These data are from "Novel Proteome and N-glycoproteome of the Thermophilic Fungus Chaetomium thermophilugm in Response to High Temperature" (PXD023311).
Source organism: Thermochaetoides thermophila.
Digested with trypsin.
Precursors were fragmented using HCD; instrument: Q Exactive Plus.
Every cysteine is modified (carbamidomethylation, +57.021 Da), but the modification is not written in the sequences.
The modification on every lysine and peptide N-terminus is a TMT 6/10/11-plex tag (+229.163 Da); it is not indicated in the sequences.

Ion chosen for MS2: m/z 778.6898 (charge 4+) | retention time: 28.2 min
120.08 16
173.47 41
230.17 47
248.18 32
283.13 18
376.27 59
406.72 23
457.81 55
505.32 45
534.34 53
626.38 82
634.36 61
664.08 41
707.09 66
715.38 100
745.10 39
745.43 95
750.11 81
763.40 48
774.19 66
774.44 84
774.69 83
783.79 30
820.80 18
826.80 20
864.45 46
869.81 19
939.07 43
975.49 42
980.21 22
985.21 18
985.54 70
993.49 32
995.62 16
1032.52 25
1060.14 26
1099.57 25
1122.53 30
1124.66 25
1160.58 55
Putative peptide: KLVDITKDFEIEETEEEK - 0.99
Elemental formula: C128[13C]16H235N25[15N]4O45
Matched intensity: 67%
Bonds covered: 10 of 17
From protein: Heat shock protein hsp90-like protein (CTHT_0068330, G0SH15)
Protein positions: 521-538
Neutral mass: 3110.730 Da
Stretches of unproven order: K1-D4, I5-D8, F9-E10
Peaks accounted for:
y1 376.27
y2 505.32
y3 634.36
y4 763.40
y5 864.45
y6 993.49
y7 1122.53
y14^2+ 1099.57
b4^2+ 457.81
b8^3+ 534.34
b10^2+ 939.07
b10^3+ 626.38
b11^2+ 995.62
b11^3+ 664.08
b12^2+ 1060.14
b12^3+ 707.09
b13^2+ 1124.66
b13^3+ 750.11
b14^3+ 783.79
b15^3+ 826.80
b16^3+ 869.81
precursor-H2O^4+ 774.19
precursor-NH3^4+ 774.44
Imm-F 120.08
whole tag 230.17
precursor-NH3^4+ iso1 774.69